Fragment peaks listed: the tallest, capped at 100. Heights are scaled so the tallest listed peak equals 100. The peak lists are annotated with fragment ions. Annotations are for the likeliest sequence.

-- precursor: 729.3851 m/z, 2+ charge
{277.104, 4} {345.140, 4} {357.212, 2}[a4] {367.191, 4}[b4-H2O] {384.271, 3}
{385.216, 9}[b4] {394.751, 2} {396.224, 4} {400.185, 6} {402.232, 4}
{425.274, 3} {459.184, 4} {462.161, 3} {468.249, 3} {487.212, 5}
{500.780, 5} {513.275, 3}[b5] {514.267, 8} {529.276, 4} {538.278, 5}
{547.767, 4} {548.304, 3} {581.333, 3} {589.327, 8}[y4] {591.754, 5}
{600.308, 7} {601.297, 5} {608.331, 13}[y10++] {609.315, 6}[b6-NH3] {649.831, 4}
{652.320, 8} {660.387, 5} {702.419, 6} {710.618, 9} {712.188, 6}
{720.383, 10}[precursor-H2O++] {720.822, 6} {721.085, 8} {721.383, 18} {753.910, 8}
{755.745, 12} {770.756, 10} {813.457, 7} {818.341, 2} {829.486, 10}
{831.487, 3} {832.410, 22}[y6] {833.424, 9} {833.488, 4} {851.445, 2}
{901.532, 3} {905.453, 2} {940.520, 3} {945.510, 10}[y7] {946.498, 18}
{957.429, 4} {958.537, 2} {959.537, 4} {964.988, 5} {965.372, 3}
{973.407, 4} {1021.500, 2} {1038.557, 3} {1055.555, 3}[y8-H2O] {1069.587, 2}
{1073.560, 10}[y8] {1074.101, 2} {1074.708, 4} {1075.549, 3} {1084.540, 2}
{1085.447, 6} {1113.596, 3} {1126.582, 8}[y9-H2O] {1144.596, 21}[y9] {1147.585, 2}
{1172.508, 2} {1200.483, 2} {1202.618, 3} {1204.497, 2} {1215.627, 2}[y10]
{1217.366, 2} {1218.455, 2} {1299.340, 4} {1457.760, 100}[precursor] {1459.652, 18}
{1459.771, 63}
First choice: ELAAQLNEEAK[+86.0368]R
Confidence: 70%

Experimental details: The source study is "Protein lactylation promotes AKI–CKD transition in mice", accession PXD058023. Species of origin: Mus musculus. Recorded for this sample: material: kidney. Peptides were produced with trypsin as the protease. The mass spectrometer was timsTOF Pro. Fragments with a clear isotope pattern were recalculated as singly charged ions.